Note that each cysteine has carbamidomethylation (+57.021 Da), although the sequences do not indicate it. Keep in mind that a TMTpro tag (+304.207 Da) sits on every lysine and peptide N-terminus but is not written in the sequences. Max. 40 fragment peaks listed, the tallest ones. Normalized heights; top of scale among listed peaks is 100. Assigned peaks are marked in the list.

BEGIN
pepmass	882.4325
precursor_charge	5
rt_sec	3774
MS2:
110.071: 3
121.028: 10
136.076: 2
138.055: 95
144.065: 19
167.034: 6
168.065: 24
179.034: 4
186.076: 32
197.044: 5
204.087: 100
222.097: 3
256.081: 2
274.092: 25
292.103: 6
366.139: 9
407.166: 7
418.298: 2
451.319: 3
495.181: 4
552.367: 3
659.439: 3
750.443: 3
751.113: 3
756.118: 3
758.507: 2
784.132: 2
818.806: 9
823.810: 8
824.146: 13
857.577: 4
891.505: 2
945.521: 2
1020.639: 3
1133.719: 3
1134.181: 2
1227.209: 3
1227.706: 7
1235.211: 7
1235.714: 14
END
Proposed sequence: no peptide assigned
Neutral mass: 4407.126 Da

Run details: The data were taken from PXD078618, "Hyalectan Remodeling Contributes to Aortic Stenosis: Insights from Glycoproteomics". The sample is from Homo sapiens. The sample: material: aortic valve leaflet; extract: guanidine HCl extract, glycopeptide enriched (HILIC-Z); multiplexed groups: control valve, noncalcified and calcified regions of diseased valve, pooled reference. Protein digestion was performed with trypsin. Acquisition: HCD on Orbitrap Ascend.